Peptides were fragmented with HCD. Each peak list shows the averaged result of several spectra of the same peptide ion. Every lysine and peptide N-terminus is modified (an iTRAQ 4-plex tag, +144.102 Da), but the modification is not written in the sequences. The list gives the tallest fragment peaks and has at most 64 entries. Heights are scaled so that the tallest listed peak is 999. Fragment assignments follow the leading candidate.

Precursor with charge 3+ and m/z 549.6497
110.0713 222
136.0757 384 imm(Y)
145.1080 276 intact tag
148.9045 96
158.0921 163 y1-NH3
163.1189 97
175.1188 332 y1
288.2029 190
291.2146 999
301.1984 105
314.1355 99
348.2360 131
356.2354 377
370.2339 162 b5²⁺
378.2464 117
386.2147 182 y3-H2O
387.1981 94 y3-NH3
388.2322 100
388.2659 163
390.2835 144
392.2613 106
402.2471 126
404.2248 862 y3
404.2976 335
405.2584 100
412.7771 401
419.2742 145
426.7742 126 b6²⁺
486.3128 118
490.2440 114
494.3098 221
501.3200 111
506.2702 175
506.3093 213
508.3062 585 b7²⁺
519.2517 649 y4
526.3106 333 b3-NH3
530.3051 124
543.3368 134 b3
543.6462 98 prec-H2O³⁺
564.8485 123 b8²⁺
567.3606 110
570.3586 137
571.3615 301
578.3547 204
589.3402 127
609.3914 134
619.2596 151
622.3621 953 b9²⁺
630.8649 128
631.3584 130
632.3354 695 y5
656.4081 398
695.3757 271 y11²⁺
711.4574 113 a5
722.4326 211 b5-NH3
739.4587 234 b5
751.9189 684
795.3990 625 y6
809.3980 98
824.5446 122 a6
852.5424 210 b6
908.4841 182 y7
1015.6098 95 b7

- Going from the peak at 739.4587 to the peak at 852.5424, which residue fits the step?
  Peak-to-peak difference 113.0837; matches leucine or isoleucine (L/I), residue mass 113.0841.

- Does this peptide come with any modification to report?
  The answer is no.

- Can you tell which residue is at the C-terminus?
  R (arginine).

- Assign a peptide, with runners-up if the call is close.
  * LERPVIYIDQTR - firm, 99%

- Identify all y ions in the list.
  y1, y3, y4, y5, y6, y7 and y11.

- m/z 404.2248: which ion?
  Assignment for m/z 404.2248: y3, i.e. the last 3 residues (QTR), charge 1+.

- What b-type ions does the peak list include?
  b3, b5, b6, b7, b8 and b9.